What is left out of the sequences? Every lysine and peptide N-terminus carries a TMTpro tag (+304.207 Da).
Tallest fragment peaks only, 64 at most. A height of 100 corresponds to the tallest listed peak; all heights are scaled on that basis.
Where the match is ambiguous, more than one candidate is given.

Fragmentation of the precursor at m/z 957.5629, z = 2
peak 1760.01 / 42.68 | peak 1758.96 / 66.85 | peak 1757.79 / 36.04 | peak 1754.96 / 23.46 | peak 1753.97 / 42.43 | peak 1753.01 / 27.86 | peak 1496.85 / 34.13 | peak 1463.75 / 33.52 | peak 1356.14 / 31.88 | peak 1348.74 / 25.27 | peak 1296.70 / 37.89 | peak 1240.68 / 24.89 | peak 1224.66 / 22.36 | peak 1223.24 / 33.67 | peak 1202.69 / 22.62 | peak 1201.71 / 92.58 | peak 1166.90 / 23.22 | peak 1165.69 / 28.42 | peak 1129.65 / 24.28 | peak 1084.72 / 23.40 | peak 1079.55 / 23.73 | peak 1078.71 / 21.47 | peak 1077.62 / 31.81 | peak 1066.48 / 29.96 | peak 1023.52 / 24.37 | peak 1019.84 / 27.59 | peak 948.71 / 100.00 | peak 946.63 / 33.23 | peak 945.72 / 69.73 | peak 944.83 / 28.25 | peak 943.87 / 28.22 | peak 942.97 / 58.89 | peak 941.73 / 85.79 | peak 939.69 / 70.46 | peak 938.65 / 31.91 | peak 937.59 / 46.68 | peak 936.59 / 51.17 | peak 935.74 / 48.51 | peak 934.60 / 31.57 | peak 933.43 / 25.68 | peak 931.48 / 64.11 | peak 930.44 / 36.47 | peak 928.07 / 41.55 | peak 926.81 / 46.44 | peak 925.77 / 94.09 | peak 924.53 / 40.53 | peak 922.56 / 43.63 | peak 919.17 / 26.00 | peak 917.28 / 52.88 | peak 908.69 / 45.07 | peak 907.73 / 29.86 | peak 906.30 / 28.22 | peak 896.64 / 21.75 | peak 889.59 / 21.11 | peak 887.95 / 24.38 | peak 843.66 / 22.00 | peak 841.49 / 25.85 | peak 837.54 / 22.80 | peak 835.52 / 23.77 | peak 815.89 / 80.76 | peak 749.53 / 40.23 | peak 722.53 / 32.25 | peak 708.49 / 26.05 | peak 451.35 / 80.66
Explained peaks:
| m/z | ion |
|---|---|
| 451.35 | y1+ |
| 708.49 | y4+ |
| 837.54 | y5+ |
| 1165.69 | y8+ |
| 1296.70 | y9+ |
| 1496.85 | y11+ |
| 749.53 | b4+ |
| 1077.62 | b7+ |
| 1463.75 | b11+ |
| 948.71 | parent-H2O++ |
Ranking:
* LTVMSLQESGLK - 0.99
Molecular formula: C72[13C]14H150N16[15N]4O25S; Calculated monoisotopic mass: 1913.1153 Da; Precursor mass error: -2.1 ppm; Source protein: Filamin-B (FLNB, O75369); Species: Homo sapiens; Order taken from the database: T2-V3, S5-Q7, S9-L11

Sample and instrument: The sample was prepared from Homo sapiens. Trypsin digestion with RapiGest, TMTpro 16plex labelling, C18 SPE, Accucore150 column 180 min gradient, Orbitrap Fusion Lumos, MS3 TMT with real-time search. Proteolysis was carried out with trypsin. Instrument used: Orbitrap Fusion Lumos. Fragmentation used: CID. Expect fragment mass errors of up to 0.5 m/z.